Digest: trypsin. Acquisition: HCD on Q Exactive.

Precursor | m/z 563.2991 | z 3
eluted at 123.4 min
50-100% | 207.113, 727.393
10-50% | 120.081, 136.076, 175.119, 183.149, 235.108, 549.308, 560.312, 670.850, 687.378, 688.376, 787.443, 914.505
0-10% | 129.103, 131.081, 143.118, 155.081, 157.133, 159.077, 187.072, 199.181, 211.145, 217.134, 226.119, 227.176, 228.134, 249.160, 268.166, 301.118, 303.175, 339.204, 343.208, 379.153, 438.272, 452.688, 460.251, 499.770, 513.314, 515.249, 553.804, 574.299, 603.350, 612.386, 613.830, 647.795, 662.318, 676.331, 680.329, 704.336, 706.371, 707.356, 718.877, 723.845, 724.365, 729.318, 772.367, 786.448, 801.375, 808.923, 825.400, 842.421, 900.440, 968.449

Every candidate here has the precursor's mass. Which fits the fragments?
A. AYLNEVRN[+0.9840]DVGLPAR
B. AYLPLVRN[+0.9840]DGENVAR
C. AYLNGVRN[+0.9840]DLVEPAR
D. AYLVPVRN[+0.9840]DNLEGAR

AYLNEVRN[+0.9840]DVGLPAR, listed as A. b and y ions matched to peaks: 11 for A, 5 for B, 7 for C and 7 for D.

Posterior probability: 95%
Peak identities:
- 175.119: y1
- 343.208: y3
- 513.314: y5
- 612.386: y6
- 499.770: y9++
- 549.308: y10++
- 613.830: y11++
- 670.850: y12++
- 727.393: y13++
- 808.923: y14++
- 235.108: b2
- 718.877: y13-NH3++
- 207.113: a2
- 183.149: int. LP-CO
- 211.145: int. LP
- 228.134: int. LN
- 268.166: int. GLP
- 339.204: int. GLPA
- 136.076: Imm-Y